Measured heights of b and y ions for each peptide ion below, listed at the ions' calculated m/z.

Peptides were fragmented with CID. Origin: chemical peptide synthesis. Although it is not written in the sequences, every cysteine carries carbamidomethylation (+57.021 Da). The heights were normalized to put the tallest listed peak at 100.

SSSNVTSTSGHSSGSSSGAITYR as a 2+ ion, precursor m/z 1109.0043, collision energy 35
(338.182,2) [y2]
(376.146,2) [b4]
(439.230,21) [y3]
(475.215,6) [b5]
(523.231,2) [b11++]
(543.265,1) [y11++]
(552.314,14) [y4]
(566.747,1) [b12++]
(576.262,3) [b6]
(610.263,3) [b13++]
(623.351,6) [y5]
(638.774,1) [b14++]
(655.310,3) [y13++]
(663.294,3) [b7]
(680.373,14) [y6]
(682.290,1) [b15++]
(683.821,2) [y14++]
(764.342,3) [b8]
(767.405,18) [y7]
(769.322,1) [b17++]
(777.861,2) [y16++]
(821.377,14) [y17++]
(833.351,2) [b19++]
(851.374,2) [b9]
(854.437,32) [y8]
(871.901,43) [y18++]
(908.396,3) [b10]
(940.417,2) [b21++]
(941.469,12) [y9]
(978.456,15) [y20++]
(998.490,34) [y10]
(1045.454,49) [b11]
(1065.488,5) [y22++]
(1085.522,71) [y11]
(1132.487,23) [b12]
(1172.554,100) [y12]
(1219.519,10) [b13]
(1276.540,6) [b14]
(1309.613,38) [y13]
(1363.572,7) [b15]
(1366.635,56) [y14]
(1450.604,6) [b16]
(1453.667,55) [y15]
(1537.636,6) [b17]
(1554.714,32) [y16]
(1594.658,3) [b18]
(1641.746,37) [y17]
(1665.695,9) [b19]
(1742.794,36) [y18]
(1778.779,26) [b20]
(1841.862,2) [y19]
(1879.826,5) [b21]

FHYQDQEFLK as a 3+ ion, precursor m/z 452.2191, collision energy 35
(143.071,1) [b2++]
(147.113,18) [y1]
(204.136,1) [y3++]
(224.603,1) [b3++]
(260.197,14) [y2]
(268.658,2) [y4++]
(285.135,13) [b2]
(288.632,19) [b4++]
(332.687,14) [y5++]
(346.145,55) [b5++]
(390.200,21) [y6++]
(407.265,51) [y3]
(410.175,68) [b6++]
(448.198,2) [b3]
(474.696,28) [b7++]
(535.761,11) [y8++]
(536.308,100) [y4]
(548.230,26) [b8++]
(576.257,22) [b4]
(604.772,53) [b9++]
(664.366,22) [y5]
(691.283,14) [b5]
(779.393,9) [y6]
(819.342,4) [b6]
(948.385,3) [b7]
(1095.453,4) [b8]

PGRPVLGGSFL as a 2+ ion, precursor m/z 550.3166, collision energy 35
(254.156,1) [b5++]
(279.170,21) [y2]
(311.183,10) [b3]
(339.208,1) [b7++]
(366.202,2) [y3]
(367.719,6) [b8++]
(408.235,1) [b4]
(411.235,21) [b9++]
(423.224,2) [y4]
(480.245,7) [y5]
(484.769,100) [b10++]
(501.790,2) [y10++]
(507.304,18) [b5]
(593.329,7) [y6]
(620.388,26) [b6]
(677.409,9) [b7]
(692.398,1) [y7]
(734.431,9) [b8]
(789.451,12) [y8]
(821.463,31) [b9]
(945.552,1) [y9]
(968.531,14) [b10]
(1002.573,2) [y10]

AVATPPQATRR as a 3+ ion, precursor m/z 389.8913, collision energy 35
(166.114,1) [y2++]
(171.113,20) [b2]
(175.119,1) [y1]
(216.638,1) [y3++]
(242.150,3) [b3]
(331.220,1) [y2]
(343.198,3) [b4]
(364.712,1) [y6++]
(413.238,10) [y7++]
(440.250,1) [b5]
(463.762,14) [y8++]
(497.277,1) [b10++]
(499.281,100) [y9++]
(503.305,1) [y4]
(537.303,1) [b6]
(548.815,1) [y10++]
(631.363,1) [y5]
(665.362,1) [b7]

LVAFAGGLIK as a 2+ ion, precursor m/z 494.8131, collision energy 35
(147.113,1) [y1]
(213.160,25) [b2]
(260.197,1) [y2]
(284.197,7) [b3]
(353.218,1) [y7++]
(373.281,1) [y3]
(388.737,3) [y8++]
(430.302,1) [y4]
(431.265,5) [b4]
(438.271,1) [y9++]
(487.324,7) [y5]
(502.302,2) [b5]
(558.361,13) [y6]
(559.324,4) [b6]
(616.345,1) [b7]
(705.429,18) [y7]
(729.429,2) [b8]
(776.466,100) [y8]
(842.513,4) [b9]
(875.535,2) [y9]

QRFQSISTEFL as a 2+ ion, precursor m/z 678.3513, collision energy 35
(279.170,21) [y2]
(285.167,3) [b2]
(324.167,1) [b5++]
(380.709,1) [b6++]
(408.213,4) [y3]
(424.225,1) [b7++]
(432.235,3) [b3]
(509.261,4) [y4]
(539.270,24) [b9++]
(560.294,14) [b4]
(596.293,24) [y5]
(612.804,100) [b10++]
(614.322,4) [y10++]
(647.326,11) [b5]
(709.377,3) [y6]
(760.410,37) [b6]
(796.409,5) [y7]
(847.442,9) [b7]
(924.467,1) [y8]
(948.490,9) [b8]
(1071.536,4) [y9]
(1077.532,32) [b9]
(1224.601,5) [b10]

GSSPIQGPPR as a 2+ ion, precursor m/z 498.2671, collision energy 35
(145.061,1) [b2]
(175.119,1) [y1]
(232.093,1) [b3]
(272.172,1) [y2]
(277.656,1) [y5++]
(329.146,1) [b4]
(334.198,1) [y6++]
(369.224,16) [y3]
(382.724,93) [y7++]
(426.240,100) [y8++]
(426.246,100) [y4]
(442.230,5) [b5]
(469.756,1) [y9++]
(554.305,25) [y5]
(570.288,15) [b6]
(627.310,8) [b7]
(667.389,2) [y6]
(724.362,1) [b8]
(764.441,15) [y7]
(821.415,1) [b9]
(851.473,2) [y8]